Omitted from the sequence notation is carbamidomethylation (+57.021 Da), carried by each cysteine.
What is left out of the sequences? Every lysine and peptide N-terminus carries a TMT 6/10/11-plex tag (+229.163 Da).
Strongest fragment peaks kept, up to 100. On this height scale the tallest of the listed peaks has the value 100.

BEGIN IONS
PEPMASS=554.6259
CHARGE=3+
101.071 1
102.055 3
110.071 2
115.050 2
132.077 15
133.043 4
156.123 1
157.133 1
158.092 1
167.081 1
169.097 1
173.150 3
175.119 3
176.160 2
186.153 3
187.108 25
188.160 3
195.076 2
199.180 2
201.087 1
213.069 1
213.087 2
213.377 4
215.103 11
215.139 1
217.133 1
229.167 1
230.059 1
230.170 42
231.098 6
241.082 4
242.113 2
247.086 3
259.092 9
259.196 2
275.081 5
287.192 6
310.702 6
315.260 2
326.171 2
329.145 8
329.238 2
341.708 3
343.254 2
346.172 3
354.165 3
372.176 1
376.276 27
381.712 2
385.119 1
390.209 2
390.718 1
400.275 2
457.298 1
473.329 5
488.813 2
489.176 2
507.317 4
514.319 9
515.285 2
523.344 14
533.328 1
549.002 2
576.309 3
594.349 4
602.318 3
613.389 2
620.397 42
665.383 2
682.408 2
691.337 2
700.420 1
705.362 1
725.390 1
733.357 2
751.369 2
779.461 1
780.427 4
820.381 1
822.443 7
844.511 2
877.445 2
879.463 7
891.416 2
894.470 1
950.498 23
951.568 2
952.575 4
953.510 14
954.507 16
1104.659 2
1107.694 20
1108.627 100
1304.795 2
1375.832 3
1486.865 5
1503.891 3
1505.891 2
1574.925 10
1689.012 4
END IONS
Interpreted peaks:
y1 +R 175.119
y3 +SQ 390.209
y5 +SV 576.309
y6 +D 691.337
y6^2 346.172
y7 +E 820.381
y8 +A 891.416
b1 +V 329.238
b2 +A 400.275
b3 +N 514.319
b4 +V 613.389
b5 +S 700.420
y1-NH3 158.092
b5-H2O 682.408
b8-NH3 954.507
imm(Q) 101.071
imm(E) 102.055
whole tag 230.170
Plausible peptides:
1. VANVSAAEDSVSQR 90%
Modifications: only the fixed ones
Elemental formula: C65[13C]4H117N20[15N]O26
Calculated monoisotopic mass: 1660.8583 Da
Error: -1.5 ppm
From protein: Probable ATP-dependent RNA helicase DDX56 (DDX56, Q9NY93)
Residues: 115-128
Organism: Homo sapiens
Observed mass: 1660.856 Da
Residues whose order the peaks leave open: S10-V11, S12-Q13

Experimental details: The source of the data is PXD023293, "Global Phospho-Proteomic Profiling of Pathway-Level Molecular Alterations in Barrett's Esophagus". The sample material stems from Homo sapiens. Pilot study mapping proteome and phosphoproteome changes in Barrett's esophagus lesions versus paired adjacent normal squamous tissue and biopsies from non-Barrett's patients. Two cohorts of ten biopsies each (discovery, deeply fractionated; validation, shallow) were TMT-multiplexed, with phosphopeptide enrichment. Conditions of this sample: material: esophageal biopsy; multiplexed: Barrett's esophagus, paired adjacent normal and non-Barrett's control biopsies. Digestion enzyme: trypsin. Measured on Q Exactive HF-X. The software merged each recognised isotope cluster into one peak at charge 1.